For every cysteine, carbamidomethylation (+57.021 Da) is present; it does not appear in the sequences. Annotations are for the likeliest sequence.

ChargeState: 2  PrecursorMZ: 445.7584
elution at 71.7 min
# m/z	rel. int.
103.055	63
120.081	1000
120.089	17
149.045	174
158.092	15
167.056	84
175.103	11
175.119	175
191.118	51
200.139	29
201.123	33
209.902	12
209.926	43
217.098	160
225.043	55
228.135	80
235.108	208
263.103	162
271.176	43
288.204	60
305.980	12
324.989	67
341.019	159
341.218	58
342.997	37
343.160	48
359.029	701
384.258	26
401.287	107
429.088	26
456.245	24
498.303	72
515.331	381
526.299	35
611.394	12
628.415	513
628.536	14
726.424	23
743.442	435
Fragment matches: {"175.119": "y1 +R", "288.204": "y2 +I", "401.287": "y3 +L", "515.331": "y4 +N", "628.415": "y5 +I", "743.442": "y6 +D", "263.103": "b2 +FD", "158.092": "y1-NH3", "271.176": "y2-NH3", "384.258": "y3-NH3", "498.303": "y4-NH3", "611.394": "y5-NH3", "235.108": "a2", "200.139": "internal IN-CO", "228.135": "internal IN", "341.218": "internal INL", "343.160": "internal DIN", "456.245": "internal DINL", "120.081": "imm(F)"}
Match: FDINLIR (99%)
Modified residues: none
Formula: C41H67N11O11
Calculated monoisotopic mass: 889.5022 Da
Matched intensity: 66%
Measured neutral mass: 889.502 Da

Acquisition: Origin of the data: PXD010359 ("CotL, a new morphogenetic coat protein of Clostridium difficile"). In terms of species, the sample is from Clostridioides difficile 630. Recorded for this sample: strain: 630; material: spores; extract: total spore proteins, urea 8 M. Digestion: trypsin. Spectra from Q Exactive HF, fragmentation method HCD.